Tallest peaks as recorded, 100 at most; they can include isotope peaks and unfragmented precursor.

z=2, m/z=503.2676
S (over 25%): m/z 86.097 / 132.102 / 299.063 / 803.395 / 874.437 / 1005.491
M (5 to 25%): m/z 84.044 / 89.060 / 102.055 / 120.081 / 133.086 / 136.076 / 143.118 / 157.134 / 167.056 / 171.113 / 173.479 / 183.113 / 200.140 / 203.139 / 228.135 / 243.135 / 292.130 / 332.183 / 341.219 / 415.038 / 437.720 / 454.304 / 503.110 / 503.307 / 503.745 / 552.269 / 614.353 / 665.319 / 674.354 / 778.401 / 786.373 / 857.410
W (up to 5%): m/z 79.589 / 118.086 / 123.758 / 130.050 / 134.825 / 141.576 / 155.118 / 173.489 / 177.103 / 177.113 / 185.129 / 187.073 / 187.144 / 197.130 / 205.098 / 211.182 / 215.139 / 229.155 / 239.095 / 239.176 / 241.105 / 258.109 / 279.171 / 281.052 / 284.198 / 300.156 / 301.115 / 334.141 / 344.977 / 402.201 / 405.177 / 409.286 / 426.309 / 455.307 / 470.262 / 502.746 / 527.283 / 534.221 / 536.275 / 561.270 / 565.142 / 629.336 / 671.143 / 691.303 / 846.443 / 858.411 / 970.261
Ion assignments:
132.102,y_1
203.139,y_2
332.183,y_3
536.275,y_5
665.319,y_6
778.401,y_7
228.135,b_2
341.219,b_3
470.262,b_4
527.283,b_5
674.354,b_6
803.395,b_7
874.437,b_8
185.129,y_2-H2O
786.373,b_7-NH3
857.410,b_8-NH3
200.140,a_2
846.443,a_8
177.103,GF-CO internal
187.073,EG internal
205.098,GF internal
215.139,IE-CO internal
243.135,IE internal
300.156,IEG internal
334.141,EGF internal
405.177,GFEA internal
84.044,imm. E-H2O
86.097,imm. L/I
102.055,imm. E
120.081,imm. F
858.411,b_8-NH3 13C
Peptide call: NLIEGFEAL
Est. probability: 0.99
Could also be: nothing close
Mods: none; Calculated mass: 1004.5179 Da; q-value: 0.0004; Source protein: Tyrosine-protein kinase JAK1 (JAK1, P23458); Residues: 1144-1152; Measured neutral mass: 1004.521 Da; Residues the ladder does not order: N1-L2

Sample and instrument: Organism: Homo sapiens. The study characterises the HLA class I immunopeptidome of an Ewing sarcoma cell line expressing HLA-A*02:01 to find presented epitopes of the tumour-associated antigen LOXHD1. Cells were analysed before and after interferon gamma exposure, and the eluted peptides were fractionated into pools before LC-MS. Experimental condition: run type: fraction series; strain: SK-N-MC expressing HLA-A*02:01; material: cells; health: Ewing sarcoma; treatment: untreated; extract: HLA class I peptides (bb7.2 immunoprecipitation); fraction: 6. Was there a digestion step? No, the peptides were measured without protease treatment. Instrument | Orbitrap Fusion.